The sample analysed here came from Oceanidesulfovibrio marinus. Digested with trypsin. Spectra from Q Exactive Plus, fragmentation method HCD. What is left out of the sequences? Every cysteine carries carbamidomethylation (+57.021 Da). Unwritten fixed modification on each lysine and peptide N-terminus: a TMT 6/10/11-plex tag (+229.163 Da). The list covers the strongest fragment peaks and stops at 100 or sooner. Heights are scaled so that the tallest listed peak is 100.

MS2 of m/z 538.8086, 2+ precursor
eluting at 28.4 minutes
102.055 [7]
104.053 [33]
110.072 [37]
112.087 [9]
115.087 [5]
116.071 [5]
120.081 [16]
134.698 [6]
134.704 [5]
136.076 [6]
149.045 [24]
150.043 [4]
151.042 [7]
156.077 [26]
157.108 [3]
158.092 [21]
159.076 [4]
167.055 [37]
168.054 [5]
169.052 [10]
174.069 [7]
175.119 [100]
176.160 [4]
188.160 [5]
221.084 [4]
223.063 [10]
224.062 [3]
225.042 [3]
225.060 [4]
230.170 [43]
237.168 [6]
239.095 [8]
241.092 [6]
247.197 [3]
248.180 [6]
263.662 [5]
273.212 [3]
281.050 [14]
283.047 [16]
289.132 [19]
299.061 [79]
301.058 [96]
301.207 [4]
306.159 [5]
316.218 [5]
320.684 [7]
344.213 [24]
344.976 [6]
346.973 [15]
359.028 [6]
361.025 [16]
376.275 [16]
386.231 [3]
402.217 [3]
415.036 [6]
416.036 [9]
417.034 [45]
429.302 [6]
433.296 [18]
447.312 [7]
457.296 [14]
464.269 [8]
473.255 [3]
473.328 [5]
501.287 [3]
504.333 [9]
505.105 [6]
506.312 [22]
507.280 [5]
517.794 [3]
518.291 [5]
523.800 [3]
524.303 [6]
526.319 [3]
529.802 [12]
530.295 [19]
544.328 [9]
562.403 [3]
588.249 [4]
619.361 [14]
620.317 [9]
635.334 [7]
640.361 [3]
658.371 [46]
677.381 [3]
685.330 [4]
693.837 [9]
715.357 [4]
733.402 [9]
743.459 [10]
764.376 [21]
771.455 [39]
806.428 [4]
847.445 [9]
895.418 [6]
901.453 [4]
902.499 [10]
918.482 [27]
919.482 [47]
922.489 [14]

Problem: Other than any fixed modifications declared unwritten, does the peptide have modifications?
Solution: None to report.

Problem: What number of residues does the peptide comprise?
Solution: 7 residues in total.

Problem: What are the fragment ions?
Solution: imm. M 104.053; imm. R-NH3 112.087; y1-H2O 157.108; y1-NH3 158.092; y1 175.119; intact tag 230.170; y2-NH3 289.132; y2 306.159; a1 316.218; b1 344.213; y3-NH3 402.217; a2 429.302; b2 457.296; b3-H2O 526.319; precursor-H2O++ 529.802; precursor-NH3++ 530.295; b3 544.328; y5 620.317; b4-H2O 640.361; b4 658.371; y6 733.402; a5 743.459; b5 771.455; b6 902.499

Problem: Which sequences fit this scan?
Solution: NISNLMR
Est. probability: 0.99
Other possibilities: nothing close

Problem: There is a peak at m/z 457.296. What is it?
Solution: The annotation at m/z 457.296 is b2, which stands for the first 2 residues (NI), charge 1+.

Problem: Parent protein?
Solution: TolC family protein (DQK91_01455, A0A6P1ZLE0), residues 182 to 188.

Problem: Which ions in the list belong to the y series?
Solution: y1, y2, y5 and y6.

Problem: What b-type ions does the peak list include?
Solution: b1, b2, b3, b4, b5 and b6.